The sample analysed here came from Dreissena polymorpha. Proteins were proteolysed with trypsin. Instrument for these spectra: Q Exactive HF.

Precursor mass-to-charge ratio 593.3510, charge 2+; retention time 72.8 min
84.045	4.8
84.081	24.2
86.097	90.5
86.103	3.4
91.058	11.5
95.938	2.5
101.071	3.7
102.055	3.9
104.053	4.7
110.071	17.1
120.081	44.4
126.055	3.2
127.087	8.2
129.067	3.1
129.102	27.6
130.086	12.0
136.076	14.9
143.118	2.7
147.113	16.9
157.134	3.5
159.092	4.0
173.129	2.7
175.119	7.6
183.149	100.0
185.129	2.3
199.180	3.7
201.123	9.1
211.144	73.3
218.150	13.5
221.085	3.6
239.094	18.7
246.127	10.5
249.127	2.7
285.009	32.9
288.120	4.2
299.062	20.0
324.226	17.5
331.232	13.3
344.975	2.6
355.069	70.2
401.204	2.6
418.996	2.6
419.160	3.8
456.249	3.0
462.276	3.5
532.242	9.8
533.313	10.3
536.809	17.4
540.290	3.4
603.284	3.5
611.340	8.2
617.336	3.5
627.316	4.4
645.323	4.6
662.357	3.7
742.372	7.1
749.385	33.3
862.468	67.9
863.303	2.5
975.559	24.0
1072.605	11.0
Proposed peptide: IPILSEAMLAK - 0.99
Calculated mass: 1184.6839 Da | Share of listed intensity explained: 65% | Bonds covered: 10 of 10 | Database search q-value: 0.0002 | Taxon: Dreissena polymorpha | Measured neutral mass: 1184.687 Da | Residues whose order the peaks leave open: none
Marked peaks: 147.113 -> y1 | 218.150 -> y2 | 331.232 -> y3 | 462.276 -> y4 | 533.313 -> y5 | 662.357 -> y6 | 749.385 -> y7 | 862.468 -> y8 | 975.559 -> y9 | 1072.605 -> y10 | 536.809 -> y10++ | 211.144 -> b2 | 324.226 -> b3 | 129.102 -> y1-H2O | 130.086 -> y1-NH3 | 201.123 -> y2-NH3 | 645.323 -> y6-NH3 | 183.149 -> a2 | 157.134 -> LA-CO internal | 185.129 -> LA internal | 288.120 -> SEA internal | 401.204 -> LSEA internal | 419.160 -> SEAM internal | 611.340 -> PILSEA internal | 84.045 -> imm(E-H2O) | 84.081 -> imm(K-NH3) | 86.097 -> imm(L/I) | 102.055 -> imm(E) | 104.053 -> imm(M)